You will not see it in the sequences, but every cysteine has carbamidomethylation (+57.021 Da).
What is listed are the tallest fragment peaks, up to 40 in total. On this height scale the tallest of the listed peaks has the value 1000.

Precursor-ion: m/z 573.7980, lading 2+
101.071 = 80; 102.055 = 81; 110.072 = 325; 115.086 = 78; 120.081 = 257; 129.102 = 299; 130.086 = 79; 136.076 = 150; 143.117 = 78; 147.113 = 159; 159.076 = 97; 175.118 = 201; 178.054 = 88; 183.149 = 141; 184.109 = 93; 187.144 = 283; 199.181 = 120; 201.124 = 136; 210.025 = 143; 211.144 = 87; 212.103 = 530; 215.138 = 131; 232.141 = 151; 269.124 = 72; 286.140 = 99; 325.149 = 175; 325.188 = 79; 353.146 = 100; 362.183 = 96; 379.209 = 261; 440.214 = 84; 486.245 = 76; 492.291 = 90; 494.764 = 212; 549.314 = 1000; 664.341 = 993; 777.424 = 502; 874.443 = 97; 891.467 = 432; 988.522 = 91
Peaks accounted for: 175.118: y1 +R; 232.141: y2 +G; 379.209: y3 +F; 492.291: y4 +I; 549.314: y5 +G; 664.341: y6 +N[+0.9840]; 777.424: y7 +L; 891.467: y8 +N; 988.522: y9 +P; 494.764: y9^2; 159.076: b2 +TG; 362.183: y3-NH3; 874.443: y8-NH3; 486.245: y9-NH3^2; 353.146: b4-NH3; 184.109: int PN-CO; 212.103: int PN; 269.124: int GPN; 286.140: int LN[+0.9840]G; 325.188: int PNL; 440.214: int PNLN[+0.9840]; 120.081: F immonium
Best hit: TGPNLN[+0.9840]GIFGR
Probability correct: 99%
Next best: none in contention
Mods: deamidation on N6 | Formula: C50H79N15O16 | Precursor mass error: -1.3 ppm | Intensity explained: 68% | Cleavages seen: 9 of 10 | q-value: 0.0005 | From protein: Cytochrome c domain-containing protein (DPMN_149556, A0A9D4FHL8) | Observed mass: 1145.581 Da | Residues the ladder does not order: T1-G2

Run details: The biological material was derived from Dreissena rostriformis bugensis. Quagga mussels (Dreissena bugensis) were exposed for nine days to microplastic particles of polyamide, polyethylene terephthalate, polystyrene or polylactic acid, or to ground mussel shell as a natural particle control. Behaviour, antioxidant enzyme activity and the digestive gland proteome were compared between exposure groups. Conditions of this sample: material: digestive gland. The proteins underwent trypsin digestion. Measured on Q Exactive HF-X.